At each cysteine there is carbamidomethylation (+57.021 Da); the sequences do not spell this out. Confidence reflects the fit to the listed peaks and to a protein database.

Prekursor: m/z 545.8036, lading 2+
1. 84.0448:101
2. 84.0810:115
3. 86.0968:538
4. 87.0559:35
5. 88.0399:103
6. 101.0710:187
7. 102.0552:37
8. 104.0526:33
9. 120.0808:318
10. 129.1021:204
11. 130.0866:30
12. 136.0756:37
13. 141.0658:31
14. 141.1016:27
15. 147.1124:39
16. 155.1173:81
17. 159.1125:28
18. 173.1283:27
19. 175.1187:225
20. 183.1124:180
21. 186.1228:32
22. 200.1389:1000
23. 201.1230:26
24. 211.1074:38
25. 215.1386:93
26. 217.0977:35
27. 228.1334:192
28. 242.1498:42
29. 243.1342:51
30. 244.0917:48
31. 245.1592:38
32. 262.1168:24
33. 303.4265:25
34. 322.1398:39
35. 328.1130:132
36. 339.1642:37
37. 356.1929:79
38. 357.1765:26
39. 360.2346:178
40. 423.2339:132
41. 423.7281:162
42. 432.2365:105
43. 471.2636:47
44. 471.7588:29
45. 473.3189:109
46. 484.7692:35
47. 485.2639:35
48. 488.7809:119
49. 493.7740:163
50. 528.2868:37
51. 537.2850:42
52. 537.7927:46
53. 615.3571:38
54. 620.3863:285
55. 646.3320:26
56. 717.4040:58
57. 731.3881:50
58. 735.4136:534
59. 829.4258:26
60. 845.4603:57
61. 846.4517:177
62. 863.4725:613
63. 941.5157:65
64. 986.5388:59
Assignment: NLQDFIGKR
Confidence in the match: very strong
Lower-ranked matches: n/a
Modifications: none | Theoretical neutral mass: 1089.5931 Da | Bonds covered: 7 of 8 | Taxon: Bacillus atrophaeus
Labelled peaks: 175.12 = y1, 360.23 = y3, 473.32 = y4, 620.39 = y5, 735.41 = y6, 863.47 = y7, 432.24 = y7++, 488.78 = y8++, 228.13 = b2, 356.19 = b3, 717.40 = y6-H2O, 845.46 = y7-H2O, 846.45 = y7-NH3, 423.23 = y7-H2O++, 423.73 = y7-NH3++, 211.11 = b2-NH3, 339.16 = b3-NH3, 87.06 = a1, 200.14 = a2, 537.29 = parent-NH3++, 186.12 = int(GK), 242.15 = int(LQ), 244.09 = int(QD), 357.18 = int(LQD), 84.04 = Q-NH3 immonium, 84.08 = K-NH3 immonium, 86.10 = L/I immonium, 88.04 = D immonium, 101.07 = Q immonium, 120.08 = F immonium

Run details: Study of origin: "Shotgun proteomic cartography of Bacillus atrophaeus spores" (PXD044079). Origin (species): Bacillus atrophaeus ATCC 9372. Experimental condition: strain: ATCC 9372; material: spores; extract: SDS-PAGE single band, trypsin digest. Digest: trypsin. Instrument of acquisition: Q Exactive HF.